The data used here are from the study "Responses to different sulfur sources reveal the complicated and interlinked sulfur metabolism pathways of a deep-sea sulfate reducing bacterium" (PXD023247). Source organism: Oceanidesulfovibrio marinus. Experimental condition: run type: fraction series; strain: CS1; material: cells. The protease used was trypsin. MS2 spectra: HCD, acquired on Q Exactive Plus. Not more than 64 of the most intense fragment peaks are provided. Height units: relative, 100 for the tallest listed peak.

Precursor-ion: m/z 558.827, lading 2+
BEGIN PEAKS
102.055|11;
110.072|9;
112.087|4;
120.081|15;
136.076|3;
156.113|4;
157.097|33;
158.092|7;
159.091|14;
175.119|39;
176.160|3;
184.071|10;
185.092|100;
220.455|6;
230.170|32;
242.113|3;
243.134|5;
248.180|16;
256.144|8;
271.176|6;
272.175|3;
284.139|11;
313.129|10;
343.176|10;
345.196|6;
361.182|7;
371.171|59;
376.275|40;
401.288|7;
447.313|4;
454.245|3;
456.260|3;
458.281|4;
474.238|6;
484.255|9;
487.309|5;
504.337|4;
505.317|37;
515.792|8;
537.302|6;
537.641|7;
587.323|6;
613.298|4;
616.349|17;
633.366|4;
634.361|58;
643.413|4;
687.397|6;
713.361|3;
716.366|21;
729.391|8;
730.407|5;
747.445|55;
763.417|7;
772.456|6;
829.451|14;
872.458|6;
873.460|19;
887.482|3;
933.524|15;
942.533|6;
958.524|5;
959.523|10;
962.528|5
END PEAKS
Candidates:
1. (tmt)-DEIEILR (0.90)
Calculated mass: 1115.6389 Da
Backbone bonds with an ion: 6 of 6
Stretches of unproven order: none
Assignments:
  175.119 y1
  230.170 intact tag
  716.366 b4
  829.451 b5
  102.055 imm(E)
  158.092 y1-NH3
  401.288 y3
  271.176 y2-NH3
  587.323 b3
  772.456 y6
  942.533 b6
  474.238 b2
  345.196 b1
  643.413 y5
  112.087 imm(R-NH3)